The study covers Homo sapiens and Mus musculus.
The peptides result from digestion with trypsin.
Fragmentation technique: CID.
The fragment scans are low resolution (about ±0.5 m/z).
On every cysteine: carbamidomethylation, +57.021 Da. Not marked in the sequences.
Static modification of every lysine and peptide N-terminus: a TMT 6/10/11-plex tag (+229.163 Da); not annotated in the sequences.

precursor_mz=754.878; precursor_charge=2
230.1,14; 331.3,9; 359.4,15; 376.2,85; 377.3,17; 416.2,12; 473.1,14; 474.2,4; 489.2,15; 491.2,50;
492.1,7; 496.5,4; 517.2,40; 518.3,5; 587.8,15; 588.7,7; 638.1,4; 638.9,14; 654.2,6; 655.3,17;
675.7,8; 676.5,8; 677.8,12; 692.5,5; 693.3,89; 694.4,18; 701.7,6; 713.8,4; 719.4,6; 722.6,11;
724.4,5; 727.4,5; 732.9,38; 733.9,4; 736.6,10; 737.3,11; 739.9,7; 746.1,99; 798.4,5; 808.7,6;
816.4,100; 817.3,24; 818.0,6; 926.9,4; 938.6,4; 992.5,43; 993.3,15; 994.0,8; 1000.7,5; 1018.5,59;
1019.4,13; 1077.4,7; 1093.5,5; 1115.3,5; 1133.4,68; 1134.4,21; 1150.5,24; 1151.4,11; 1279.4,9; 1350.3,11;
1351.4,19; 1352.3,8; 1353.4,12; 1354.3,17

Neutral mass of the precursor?
Multiplying (m/z − 1.00728) by 2 gives a neutral mass of 1507.741 Da.

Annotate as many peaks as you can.
- a1, 331.3
- b1 or y1-NH3, 359.4
- y1, 376.2
- y1 13C, 377.3
- b2, 416.2
- a3, 489.2
- y2, 491.2
- y2 13C, 492.1
- b3, 517.2
- b3 13C, 518.3
- y4, 693.3
- y4 13C, 694.4
- precursor-H2O²⁺, 746.1
- b6-H2O, 798.4
- b6, 816.4
- b6 13C, 817.3
- y7, 992.5
- b8, 1018.5
- b8 13C, 1019.4
- y8, 1093.5
- b9-H2O, 1115.3
- b9, 1133.4
- b9 13C, 1134.4
- y9, 1150.5
- y9 13C, 1151.4

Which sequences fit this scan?
EGTPSDSDDK (prob. 99%)

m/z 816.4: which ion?
At m/z 816.4 the ion is b6, which denotes the first 6 residues (EGTPSD), charge 1+.

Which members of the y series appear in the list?
y1, y2, y4, y7, y8 and y9.

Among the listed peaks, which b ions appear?
b2, b3, b6, b8 and b9.

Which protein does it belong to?
Chloride channel protein 2 (Clcn2, Q9R0A1, Mus musculus), residues 897 to 906.